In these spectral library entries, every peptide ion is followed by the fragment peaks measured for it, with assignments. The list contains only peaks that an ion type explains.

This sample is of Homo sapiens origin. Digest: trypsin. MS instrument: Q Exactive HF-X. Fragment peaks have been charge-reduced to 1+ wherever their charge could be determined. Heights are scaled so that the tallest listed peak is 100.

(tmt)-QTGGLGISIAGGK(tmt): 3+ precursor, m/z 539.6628
230.170 91 cleaved tag
358.229 10 b1
358.265 27 y1-H2O
376.275 49 y1
429.266 8 y7-NH3++
433.297 23 y2
490.319 96 y3
561.356 78 y4
573.319 43 b4
658.408 20 a5
686.403 40 b5
743.425 100 b6
925.531 15 b8-H2O
943.542 24 b8
Reliability: confident